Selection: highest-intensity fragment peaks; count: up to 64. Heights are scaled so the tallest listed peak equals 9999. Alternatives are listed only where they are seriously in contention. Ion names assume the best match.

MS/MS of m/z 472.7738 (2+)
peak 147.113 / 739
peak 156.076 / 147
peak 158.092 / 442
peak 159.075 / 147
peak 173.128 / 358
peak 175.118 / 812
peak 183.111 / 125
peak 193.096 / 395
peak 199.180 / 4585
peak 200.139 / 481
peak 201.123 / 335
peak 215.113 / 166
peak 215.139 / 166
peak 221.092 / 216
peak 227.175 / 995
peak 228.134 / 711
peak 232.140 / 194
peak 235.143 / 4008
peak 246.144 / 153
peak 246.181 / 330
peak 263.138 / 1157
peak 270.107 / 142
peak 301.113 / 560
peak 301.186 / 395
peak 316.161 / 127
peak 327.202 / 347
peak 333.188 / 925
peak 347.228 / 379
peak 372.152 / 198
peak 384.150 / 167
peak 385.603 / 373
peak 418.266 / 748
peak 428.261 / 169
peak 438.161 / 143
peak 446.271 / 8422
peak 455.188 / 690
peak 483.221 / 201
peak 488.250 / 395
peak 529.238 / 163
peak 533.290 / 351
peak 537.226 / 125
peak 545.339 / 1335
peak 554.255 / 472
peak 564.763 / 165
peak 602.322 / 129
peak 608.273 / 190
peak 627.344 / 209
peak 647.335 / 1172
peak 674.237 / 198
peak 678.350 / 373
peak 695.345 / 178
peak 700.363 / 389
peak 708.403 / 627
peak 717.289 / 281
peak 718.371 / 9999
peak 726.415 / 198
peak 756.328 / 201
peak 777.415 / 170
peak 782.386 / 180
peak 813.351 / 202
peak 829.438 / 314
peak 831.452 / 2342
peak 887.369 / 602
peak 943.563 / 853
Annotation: [(147.113, "y1"), (199.180, "a2"), (201.123, "y4-NH3²⁺"), (227.175, "b2"), (246.181, "y2"), (301.113, "int. AND"), (347.228, "y3"), (372.152, "int. ANDA"), (418.266, "y4"), (533.290, "y5"), (647.335, "y6"), (700.363, "y7-H2O"), (718.371, "y7"), (831.452, "y8")]
Assignment: IIANDATVK (prob. 0.99)
Modified residues: none | Theoretical neutral mass: 943.5338 Da | Precursor mass error: -0.8 ppm | Matched intensity: 44% | Backbone bonds with an ion: 8 of 8 | Measured neutral mass: 943.533 Da | Residues the ladder does not order: none

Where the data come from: Biological source: Homo sapiens. The sample: strain: HCT116; material: cells; treatment: doxorubicin and biotin; dose: doxorubicin 1 µM; biotin 50 µM; time: 24 h; medium: McCoy's 5A with dialyzed FBS; extract: streptavidin enrichment of biotinylated proteins. The proteins underwent trypsin digestion. Source instrument: Q Exactive. The software merged each recognised isotope cluster into one peak at charge 1.